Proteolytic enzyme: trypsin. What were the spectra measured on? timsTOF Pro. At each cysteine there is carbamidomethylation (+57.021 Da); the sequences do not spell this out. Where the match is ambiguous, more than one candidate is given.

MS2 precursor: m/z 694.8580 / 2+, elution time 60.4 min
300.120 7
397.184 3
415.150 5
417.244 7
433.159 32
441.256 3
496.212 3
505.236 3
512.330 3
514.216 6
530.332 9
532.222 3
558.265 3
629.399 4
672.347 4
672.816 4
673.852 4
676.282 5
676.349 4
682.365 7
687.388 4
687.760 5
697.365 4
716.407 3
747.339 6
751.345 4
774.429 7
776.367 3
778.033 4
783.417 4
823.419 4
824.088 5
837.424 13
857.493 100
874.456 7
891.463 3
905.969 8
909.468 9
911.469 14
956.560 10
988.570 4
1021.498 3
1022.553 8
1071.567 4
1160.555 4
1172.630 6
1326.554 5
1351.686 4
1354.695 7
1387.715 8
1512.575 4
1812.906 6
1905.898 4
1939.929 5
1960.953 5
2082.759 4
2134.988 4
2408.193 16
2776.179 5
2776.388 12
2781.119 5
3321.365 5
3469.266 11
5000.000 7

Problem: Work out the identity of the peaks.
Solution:
857.493 → y8
433.159 → b4
956.560 → y9
530.332 → y5
417.244 → y4
300.120 → b3-H2O
1172.630 → y11
514.216 → b5-H2O
415.150 → b4-H2O
1071.567 → y10
629.399 → y6
532.222 → b5
441.256 → PMVL internal

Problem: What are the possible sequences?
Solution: {"DTTDVPMVLVGNK": "99%"}

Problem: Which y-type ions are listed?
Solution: y4, y5, y6, y8, y9, y10 and y11.

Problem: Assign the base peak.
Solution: m/z: 857.493 | Ion: y8 | Description: the last 8 residues (PMVLVGNK), charge 1+